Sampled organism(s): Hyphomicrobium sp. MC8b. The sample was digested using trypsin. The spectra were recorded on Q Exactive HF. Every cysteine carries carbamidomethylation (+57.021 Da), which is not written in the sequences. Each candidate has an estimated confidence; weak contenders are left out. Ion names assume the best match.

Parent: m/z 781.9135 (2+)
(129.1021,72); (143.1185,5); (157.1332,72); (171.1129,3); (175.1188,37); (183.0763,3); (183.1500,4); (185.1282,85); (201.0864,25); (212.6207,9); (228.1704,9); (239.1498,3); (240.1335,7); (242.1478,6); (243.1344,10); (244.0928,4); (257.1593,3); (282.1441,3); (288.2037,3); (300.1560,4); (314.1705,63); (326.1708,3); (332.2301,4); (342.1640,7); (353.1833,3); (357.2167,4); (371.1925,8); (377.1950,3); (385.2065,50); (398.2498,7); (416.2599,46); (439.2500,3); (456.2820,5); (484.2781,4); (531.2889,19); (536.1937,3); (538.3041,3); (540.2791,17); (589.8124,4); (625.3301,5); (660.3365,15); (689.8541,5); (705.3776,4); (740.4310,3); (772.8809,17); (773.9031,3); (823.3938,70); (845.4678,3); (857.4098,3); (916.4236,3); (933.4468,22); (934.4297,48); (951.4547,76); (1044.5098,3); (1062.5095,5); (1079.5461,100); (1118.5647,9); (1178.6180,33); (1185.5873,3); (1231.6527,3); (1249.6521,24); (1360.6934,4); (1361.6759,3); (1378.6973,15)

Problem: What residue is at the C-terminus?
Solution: It is arginine (R).

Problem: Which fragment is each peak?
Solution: 143.12 internal-AV-CO | 157.13 a2 | 171.11 internal-AV | 175.12 y1 | 183.08 internal-EA-H2O | 185.13 b2 | 201.09 internal-EA | 228.17 internal-VK | 242.15 internal-QI | 243.13 internal-LE | 244.09 internal-DQ | 257.16 internal-KQ | 282.14 internal-EAV-H2O | 288.20 y2 | 300.16 internal-EAV | 314.17 b3 | 385.21 b4 | 398.25 y3-H2O | 416.26 y3 | 456.28 a5 | 484.28 b5 | 531.29 y4 | 540.28 y8^2 | 589.81 y9^2 | 625.33 y10^2 | 660.34 y5 | 689.85 y11^2 | 740.43 b7 | 823.39 y6 | 933.45 y7-H2O | 934.43 y7-NH3 | 951.45 y7 | 1062.51 y8-NH3 | 1079.55 y8 | 1178.62 y9 | 1231.65 y10-H2O | 1249.65 y10 | 1360.69 y11-H2O | 1361.68 y11-NH3 | 1378.70 y11

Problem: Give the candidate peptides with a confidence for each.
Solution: ALEAVKQYEDQIR 0.99